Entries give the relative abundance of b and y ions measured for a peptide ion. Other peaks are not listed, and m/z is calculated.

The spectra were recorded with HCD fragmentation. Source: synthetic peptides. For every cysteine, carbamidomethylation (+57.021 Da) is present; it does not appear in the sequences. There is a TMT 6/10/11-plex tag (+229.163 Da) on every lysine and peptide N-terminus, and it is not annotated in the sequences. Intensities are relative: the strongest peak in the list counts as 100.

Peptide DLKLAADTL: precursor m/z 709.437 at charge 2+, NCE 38
233.150 ... 4 y2
345.197 ... 15 b1
458.281 ... 5 b2
464.815 ... 17 b4(2+)
500.334 ... 28 b5(2+)
535.852 ... 16 b6(2+)
593.366 ... 100 b7(2+)
643.890 ... 11 b8(2+)
815.539 ... 2 b3
960.593 ... 2 y7
999.660 ... 1 b5
1073.677 ... 3 y8
1185.724 ... 1 b7

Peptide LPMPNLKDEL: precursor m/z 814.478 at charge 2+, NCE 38
343.254 ... 100 b1
440.307 ... 7 b2
529.308 ... 12 y7(2+)
571.348 ... 17 b3
594.828 ... 2 y8(2+)
626.896 ... 3 b7(2+)
643.355 ... 3 y9(2+)
684.410 ... 16 b8(2+)
733.429 ... 12 y4
748.931 ... 6 b9(2+)
782.443 ... 3 b5
846.513 ... 7 y5
895.527 ... 1 b6
960.556 ... 3 y6
1057.609 ... 42 y7
1188.650 ... 5 y8
1285.702 ... 53 y9

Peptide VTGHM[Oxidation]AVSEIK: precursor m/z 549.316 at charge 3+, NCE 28
312.687 ... 22 b4(2+)
376.276 ... 23 y1
386.205 ... 68 b5(2+)
421.723 ... 100 b6(2+)
471.257 ... 51 b7(2+)
487.308 ... 4 b3
489.360 ... 22 y2
511.791 ... 3 y7(2+)
514.773 ... 11 b8(2+)
579.295 ... 13 b9(2+)
618.402 ... 14 y3
624.367 ... 11 b4
635.837 ... 4 b10(2+)
705.434 ... 54 y4
804.503 ... 12 y5
875.540 ... 9 y6

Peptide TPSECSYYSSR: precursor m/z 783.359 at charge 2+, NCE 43
175.119 ... 77 y1
262.151 ... 22 y2
331.218 ... 100 b1
349.183 ... 20 y3
428.271 ... 1 b2
512.246 ... 16 y4
515.303 ... 15 b3
644.345 ... 23 b4
675.310 ... 11 y5
762.342 ... 14 y6
804.376 ... 12 b5
891.408 ... 21 b6
922.372 ... 20 y7
1051.415 ... 5 y8
1054.471 ... 8 b7
1138.447 ... 10 y9
1235.500 ... 34 y10
1391.599 ... 4 b10

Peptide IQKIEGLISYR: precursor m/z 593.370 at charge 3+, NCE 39
175.119 ... 89 y1
338.182 ... 9 y2
343.254 ... 46 b1
414.789 ... 40 b3(2+)
425.214 ... 11 y3
471.331 ... 32 b4(2+)
535.852 ... 50 b5(2+)
538.298 ... 7 y4
564.363 ... 67 b6(2+)
620.905 ... 100 b7(2+)
651.382 ... 4 y5
654.398 ... 14 y9(2+)
677.447 ... 45 b8(2+)
708.404 ... 30 y6
718.427 ... 45 y10(2+)
720.963 ... 39 b9(2+)
802.495 ... 17 b10(2+)
837.446 ... 16 y7
950.531 ... 9 y8

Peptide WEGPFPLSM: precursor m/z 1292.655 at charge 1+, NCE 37
237.090 ... 7 y2
350.174 ... 3 y3
416.250 ... 74 b1
447.227 ... 25 y4
545.292 ... 100 b2
602.314 ... 72 b3
699.366 ... 20 b4
846.435 ... 63 b5
943.488 ... 7 b6
1056.572 ... 9 b7
1143.604 ... 3 b8

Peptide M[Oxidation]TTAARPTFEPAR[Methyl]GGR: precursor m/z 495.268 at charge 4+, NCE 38
175.119 ... 5 y1
289.162 ... 15 y3
314.188 ... 100 y6(2+)
367.865 ... 7 y10(3+)
378.709 ... 3 y7(2+)
439.242 ... 5 b6(2+)
443.578 ... 2 y12(3+)
452.243 ... 9 y8(2+)
467.257 ... 14 y13(3+)
478.253 ... 3 b2
500.939 ... 81 y14(3+)
502.767 ... 12 y9(2+)
534.622 ... 23 y15(3+)
538.292 ... 9 b8(2+)
551.294 ... 74 y10(2+)
579.301 ... 5 b3
611.826 ... 5 b9(2+)
629.344 ... 4 y11(2+)
650.338 ... 5 b4
676.348 ... 14 b10(2+)
721.375 ... 3 b5

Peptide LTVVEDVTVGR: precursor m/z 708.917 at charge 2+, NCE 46
175.119 ... 68 y1
232.140 ... 27 y2
331.209 ... 19 y3
343.254 ... 100 b1
432.257 ... 18 y4
444.302 ... 70 b2
531.325 ... 99 y5
543.370 ... 70 b3
642.439 ... 41 b4
646.352 ... 20 y6
771.481 ... 21 b5
775.394 ... 5 y7
874.463 ... 8 y8
886.508 ... 75 b6
973.531 ... 8 y9
985.577 ... 6 b7
1074.579 ... 11 y10

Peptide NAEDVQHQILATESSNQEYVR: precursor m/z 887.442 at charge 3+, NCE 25
175.119 ... 6 y1
274.187 ... 1 y2
437.251 ... 3 y3
512.256 ... 22 b7(2+)
544.293 ... 2 b3
566.293 ... 2 y4
576.286 ... 100 b8(2+)
632.828 ... 76 b9(2+)
659.320 ... 13 b4
689.370 ... 50 b10(2+)
694.352 ... 2 y5
724.888 ... 31 b11(2+)
758.388 ... 7 b5
775.412 ... 7 b12(2+)
808.395 ... 4 y6
819.410 ... 1 y14(2+)
839.934 ... 9 b13(2+)
883.450 ... 6 b14(2+)
886.447 ... 27 b6
895.427 ... 6 y7
982.459 ... 16 y8
983.987 ... 1 b16(2+)
1001.503 ... 3 y17(2+)
1023.506 ... 9 b7
1048.016 ... 2 b17(2+)
1111.501 ... 13 y9
1112.538 ... 9 b18(2+)
1194.069 ... 2 b19(2+)
1212.549 ... 28 y10
1243.604 ... 4 b20(2+)
1283.586 ... 33 y11
1396.670 ... 31 y12
1509.754 ... 16 y13
1637.813 ... 4 y14

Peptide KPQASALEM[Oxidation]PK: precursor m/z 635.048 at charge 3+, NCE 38
237.168 ... 13 y2(2+)
294.218 ... 23 b1(2+)
310.686 ... 3 y3(2+)
342.744 ... 1 b2(2+)
376.276 ... 20 y1
406.773 ... 19 b3(2+)
442.292 ... 23 b4(2+)
473.328 ... 100 y2
485.808 ... 53 b5(2+)
521.326 ... 74 b6(2+)
577.869 ... 47 b7(2+)
587.428 ... 32 b1
620.364 ... 8 y3
642.390 ... 52 b8(2+)
715.908 ... 4 b9(2+)
749.406 ... 5 y4
812.539 ... 2 b3
862.491 ... 2 y5
883.577 ... 2 b4
970.609 ... 3 b5
1020.560 ... 1 y7
1041.646 ... 4 b6
1154.730 ... 2 b7
1283.772 ... 4 b8
1316.708 ... 1 y10

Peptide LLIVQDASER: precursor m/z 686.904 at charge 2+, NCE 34
175.119 ... 37 y1
304.162 ... 3 y2
343.254 ... 50 b1
391.194 ... 3 y3
456.338 ... 42 b2
462.231 ... 100 y4
569.422 ... 45 b3
577.258 ... 6 y5
668.491 ... 35 b4
705.316 ... 13 y6
796.549 ... 12 b5
804.385 ... 26 y7
911.576 ... 66 b6
917.469 ... 32 y8
982.613 ... 11 b7
1030.553 ... 52 y9
1069.646 ... 8 b8
1198.688 ... 13 b9

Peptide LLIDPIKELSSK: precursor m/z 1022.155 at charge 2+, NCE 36
343.254 ... 27 b1
376.276 ... 8 y1
456.338 ... 33 b2
463.308 ... 7 y2
550.340 ... 9 y3
569.422 ... 18 b3
575.366 ... 4 y6(2+)
626.426 ... 1 b7(2+)
631.908 ... 1 y7(2+)
663.424 ... 9 y4
680.434 ... 100 y8(2+)
684.449 ... 85 b4
690.947 ... 4 b8(2+)
737.948 ... 6 y9(2+)
747.489 ... 3 b9(2+)
781.502 ... 2 b5
791.005 ... 2 b10(2+)
792.466 ... 8 y5
794.490 ... 2 y10(2+)
834.521 ... 1 b11(2+)
851.032 ... 6 y11(2+)
894.586 ... 3 b6
1149.724 ... 10 y6
1251.844 ... 3 b7
1262.808 ... 2 y7
1359.861 ... 67 y8
1380.887 ... 5 b8
1474.888 ... 13 y9
1493.971 ... 3 b9
1581.003 ... 1 b10
1587.972 ... 6 y10
1701.056 ... 5 y11

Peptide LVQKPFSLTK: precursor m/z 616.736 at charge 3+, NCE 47
343.254 ... 100 b1
376.276 ... 42 y1
442.323 ... 56 b2
464.323 ... 19 b4(2+)
477.323 ... 41 y2
512.850 ... 2 b5(2+)
570.381 ... 42 b3
586.384 ... 8 b6(2+)
590.407 ... 16 y3
629.900 ... 6 b7(2+)
639.913 ... 4 y7(2+)
677.440 ... 21 y4
686.442 ... 2 b8(2+)
703.942 ... 2 y8(2+)
753.476 ... 3 y9(2+)
824.508 ... 8 y5
921.561 ... 44 y6